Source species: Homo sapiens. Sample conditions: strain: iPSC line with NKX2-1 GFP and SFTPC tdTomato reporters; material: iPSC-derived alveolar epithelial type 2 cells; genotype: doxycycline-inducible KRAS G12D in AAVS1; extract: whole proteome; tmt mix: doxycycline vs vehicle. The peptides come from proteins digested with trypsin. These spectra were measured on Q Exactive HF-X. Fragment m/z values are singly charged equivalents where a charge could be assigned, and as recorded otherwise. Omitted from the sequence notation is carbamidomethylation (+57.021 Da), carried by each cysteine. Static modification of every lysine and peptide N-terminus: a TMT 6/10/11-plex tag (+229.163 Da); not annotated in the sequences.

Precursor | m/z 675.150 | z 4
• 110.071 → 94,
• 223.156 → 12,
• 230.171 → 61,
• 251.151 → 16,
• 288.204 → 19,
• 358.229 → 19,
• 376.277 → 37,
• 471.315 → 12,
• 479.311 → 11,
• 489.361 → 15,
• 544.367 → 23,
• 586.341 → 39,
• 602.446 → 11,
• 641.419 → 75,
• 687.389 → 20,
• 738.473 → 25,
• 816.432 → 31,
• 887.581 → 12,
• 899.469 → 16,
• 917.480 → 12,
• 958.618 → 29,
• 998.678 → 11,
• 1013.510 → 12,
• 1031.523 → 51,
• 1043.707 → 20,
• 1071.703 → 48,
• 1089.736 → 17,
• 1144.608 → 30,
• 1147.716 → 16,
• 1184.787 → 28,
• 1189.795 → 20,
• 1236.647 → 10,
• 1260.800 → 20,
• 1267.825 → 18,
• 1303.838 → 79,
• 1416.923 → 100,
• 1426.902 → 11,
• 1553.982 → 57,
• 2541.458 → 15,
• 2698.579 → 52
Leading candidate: QLDTETNLHLNTKELLK (99%)
Modified residues: only the fixed ones
Molecular formula: C111[13C]12H208N27[15N]3O36
Share of listed intensity explained: 62%
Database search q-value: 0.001
Protein: Nucleoprotein TPR (TPR, P12270)
Order not fixed by the main ion series: T12-E14
Fragment ions: [(110.071, "Imm-H"), (223.156, "internal LH-CO"), (230.171, "whole tag"), (251.151, "internal LH"), (358.229, "b(1)"), (376.277, "y(1)"), (471.315, "b(2)"), (489.361, "y(2)"), (586.341, "b(3)"), (602.446, "y(3)"), (687.389, "b(4)"), (816.432, "b(5)"), (899.469, "b(6)-H2O"), (917.480, "b(6)"), (1013.510, "b(7)-H2O"), (1031.523, "b(7)"), (1144.608, "b(8)"), (1189.795, "y(6)"), (1303.838, "y(7)"), (1416.923, "y(8)"), (1553.982, "y(9)")]